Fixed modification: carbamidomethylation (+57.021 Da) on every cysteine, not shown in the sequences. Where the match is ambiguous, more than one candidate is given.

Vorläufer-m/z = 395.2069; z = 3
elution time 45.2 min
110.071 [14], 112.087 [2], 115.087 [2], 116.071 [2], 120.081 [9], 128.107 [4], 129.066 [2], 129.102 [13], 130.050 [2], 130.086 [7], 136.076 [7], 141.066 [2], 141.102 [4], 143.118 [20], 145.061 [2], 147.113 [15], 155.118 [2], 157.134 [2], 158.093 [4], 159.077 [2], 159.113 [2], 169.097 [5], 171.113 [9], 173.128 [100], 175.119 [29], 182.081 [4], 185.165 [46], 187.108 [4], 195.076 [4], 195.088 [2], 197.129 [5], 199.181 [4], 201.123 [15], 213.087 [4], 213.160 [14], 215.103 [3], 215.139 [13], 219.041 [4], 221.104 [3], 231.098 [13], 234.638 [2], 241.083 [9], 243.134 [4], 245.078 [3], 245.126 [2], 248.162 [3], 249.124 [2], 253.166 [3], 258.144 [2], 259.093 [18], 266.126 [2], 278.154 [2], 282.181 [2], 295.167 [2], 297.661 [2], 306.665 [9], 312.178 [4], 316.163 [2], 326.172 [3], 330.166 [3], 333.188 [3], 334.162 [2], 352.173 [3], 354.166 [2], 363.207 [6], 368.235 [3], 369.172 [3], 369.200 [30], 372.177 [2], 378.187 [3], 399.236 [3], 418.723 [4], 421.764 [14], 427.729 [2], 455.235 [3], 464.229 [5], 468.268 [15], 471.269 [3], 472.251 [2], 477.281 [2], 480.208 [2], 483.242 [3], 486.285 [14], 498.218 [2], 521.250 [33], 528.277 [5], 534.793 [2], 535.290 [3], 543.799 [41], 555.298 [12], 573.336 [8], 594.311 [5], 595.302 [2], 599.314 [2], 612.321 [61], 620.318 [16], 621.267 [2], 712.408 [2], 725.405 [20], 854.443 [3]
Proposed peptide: SLEEIGSVGHR
Probability: 99%
Mods: none
Formula: C49H82N16O18
Theoretical neutral mass: 1182.5993 Da
Mass error: -0.4 ppm
Intensity explained: 55%
Bond coverage: 9 of 10
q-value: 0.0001
Order not fixed by the main ion series: S1-L2
Peaks accounted for: 175.119 = y1; 312.178 = y2; 369.200 = y3; 468.268 = y4; 234.638 = y4 2+; 555.298 = y5; 278.154 = y5 2+; 612.321 = y6; 306.665 = y6 2+; 725.405 = y7; 363.207 = y7 2+; 854.443 = y8; 427.729 = y8 2+; 201.123 = b2; 330.166 = b3; 158.093 = y1-NH3; 352.173 = y3-NH3; 594.311 = y6-H2O; 297.661 = y6-H2O 2+; 418.723 = y8-H2O 2+; 483.242 = y9-H2O 2+; 173.128 = a2; 143.118 = internal IG-CO; 145.061 = internal GS; 159.113 = internal SV-CO; 169.097 = internal SV-H2O; 171.113 = internal IG; 187.108 = internal SV; 195.088 = internal GH; 215.139 = internal LE-CO; 231.098 = internal EE-CO; 241.083 = internal EE-H2O; 243.134 = internal LE; 258.144 = internal IGS; 259.093 = internal EE; 354.166 = internal LEE-H2O; 372.177 = internal LEE; 110.071 = imm. H; 112.087 = imm. R-NH3

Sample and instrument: The sample was digested using trypsin. Mass spectrometer Orbitrap Exploris 480, fragmentation HCD.